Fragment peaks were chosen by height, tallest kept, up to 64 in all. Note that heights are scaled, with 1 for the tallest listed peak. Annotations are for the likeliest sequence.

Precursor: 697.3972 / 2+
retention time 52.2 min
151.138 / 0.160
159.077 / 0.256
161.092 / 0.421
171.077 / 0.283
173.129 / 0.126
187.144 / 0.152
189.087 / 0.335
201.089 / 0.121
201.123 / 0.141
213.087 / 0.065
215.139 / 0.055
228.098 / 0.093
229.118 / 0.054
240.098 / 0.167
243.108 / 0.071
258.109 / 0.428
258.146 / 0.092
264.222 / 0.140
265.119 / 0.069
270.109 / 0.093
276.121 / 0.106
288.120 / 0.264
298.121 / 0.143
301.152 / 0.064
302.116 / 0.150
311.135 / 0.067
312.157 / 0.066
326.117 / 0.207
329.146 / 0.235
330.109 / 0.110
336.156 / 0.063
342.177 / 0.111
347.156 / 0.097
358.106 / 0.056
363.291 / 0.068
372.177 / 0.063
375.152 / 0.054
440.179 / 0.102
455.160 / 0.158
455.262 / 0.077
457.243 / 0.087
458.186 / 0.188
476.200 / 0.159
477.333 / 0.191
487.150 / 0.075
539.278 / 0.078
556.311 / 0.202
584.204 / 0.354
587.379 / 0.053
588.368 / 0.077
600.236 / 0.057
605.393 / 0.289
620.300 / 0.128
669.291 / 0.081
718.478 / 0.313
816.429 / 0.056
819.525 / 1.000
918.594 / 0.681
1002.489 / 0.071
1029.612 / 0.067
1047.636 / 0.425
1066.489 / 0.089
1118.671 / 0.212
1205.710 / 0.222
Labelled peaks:
y1+: 151.138
internal SA: 159.077
a2+: 161.092
b2-H2O+: 171.077
internal VT-CO: 173.129
internal TI-CO: 187.144
b2+: 189.087
internal AE: 201.089
internal VT: 201.123
internal TI: 215.139
internal EV: 229.118
internal QN: 243.108
b3-H2O+: 258.109
y2+: 264.222
internal SAE-H2O: 270.109
b3+: 276.121
internal SAE: 288.120
b4-H2O+: 329.146
internal QNV: 342.177
b4+: 347.156
y3+: 363.291
internal SSAE: 375.152
internal IQNV: 455.262
internal TIQN: 457.243
b5-H2O+: 458.186
b5+: 476.200
y4+: 477.333
y5-NH3+: 588.368
y5+: 605.393
y6+: 718.478
y7+: 819.525
y8+: 918.594
y9+: 1047.636
y10+: 1118.671
y11+: 1205.710
Proposed peptide: TSSAEVTIQNVIK[+4.0251]
Posterior probability: 99%
Error: +2.6 ppm; Explained intensity: 72%; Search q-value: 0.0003; Source protein: Adhesion G protein-coupled receptor E5 (ADGRE5, P48960); Position in protein: 291-303; Observed mass: 1392.780 Da; Order taken from the database: T1-S2

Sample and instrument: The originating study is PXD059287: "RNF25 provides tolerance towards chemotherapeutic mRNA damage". The origin of the sample is Homo sapiens. The protease here was trypsin. Instrument: Q Exactive Plus, HCD.